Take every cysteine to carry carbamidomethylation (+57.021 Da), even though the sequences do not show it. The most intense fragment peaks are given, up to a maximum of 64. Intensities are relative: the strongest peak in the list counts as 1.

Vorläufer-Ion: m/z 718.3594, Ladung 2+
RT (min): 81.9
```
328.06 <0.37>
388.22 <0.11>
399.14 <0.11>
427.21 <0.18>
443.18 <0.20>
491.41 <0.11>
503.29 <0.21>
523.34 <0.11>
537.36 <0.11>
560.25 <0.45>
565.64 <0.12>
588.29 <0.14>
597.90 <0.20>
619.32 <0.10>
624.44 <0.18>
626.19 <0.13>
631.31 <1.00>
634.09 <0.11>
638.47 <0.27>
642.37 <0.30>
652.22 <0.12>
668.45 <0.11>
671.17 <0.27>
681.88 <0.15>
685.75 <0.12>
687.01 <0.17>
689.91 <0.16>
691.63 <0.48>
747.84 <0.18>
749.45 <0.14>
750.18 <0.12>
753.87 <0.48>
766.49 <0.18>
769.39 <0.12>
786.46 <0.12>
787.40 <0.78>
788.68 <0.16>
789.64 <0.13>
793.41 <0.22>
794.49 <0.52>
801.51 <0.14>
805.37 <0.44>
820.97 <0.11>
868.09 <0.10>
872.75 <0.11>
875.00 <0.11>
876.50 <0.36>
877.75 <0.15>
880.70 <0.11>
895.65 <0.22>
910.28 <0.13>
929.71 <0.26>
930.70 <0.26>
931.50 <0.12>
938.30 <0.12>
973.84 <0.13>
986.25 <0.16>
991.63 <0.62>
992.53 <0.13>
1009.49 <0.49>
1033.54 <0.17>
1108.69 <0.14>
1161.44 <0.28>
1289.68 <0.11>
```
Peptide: (fo)-LGEVNTYAGDLQK
Chance of being right: 90%
Alternatives: none in contention
Modified residues: formylation on the N-terminus
Formula: C62H98N16O23
Precursor error: +3.6 ppm
Share of listed intensity explained: 44%
Cleavages seen: 10 of 12
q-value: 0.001
Protein: Apolipoprotein A-IV (APOA4, P06727)
Protein's organism: Homo sapiens
Order not shown by the fragments: L1-G2, N5-T6
Marked peaks:
m/z 631.31: y6+
m/z 787.40: b7-H2O+
m/z 794.49: y7+
m/z 1009.49: y9+
m/z 560.25: y5+
m/z 805.37: b7+
m/z 328.06: b3+
m/z 876.50: b8+
m/z 642.37: b6+
m/z 1161.44: b11+
m/z 503.29: y4+
m/z 427.21: b4+
m/z 624.44: b6-H2O+
m/z 1108.69: y10+
m/z 1289.68: b12+
m/z 523.34: b5-H2O+
m/z 388.22: y3+
m/z 399.14: a4+
m/z 619.32: y11++

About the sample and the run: Origin (species): Homo sapiens. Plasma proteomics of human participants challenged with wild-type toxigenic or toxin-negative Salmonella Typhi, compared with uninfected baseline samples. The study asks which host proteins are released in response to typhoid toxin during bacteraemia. Recorded for this sample: material: blood plasma, immunodepleted of 14 abundant proteins. enzyme=trypsin. Which instrument and fragmentation? LTQ Orbitrap Elite and CID. Fragment m/z values are accurate only to about 0.5.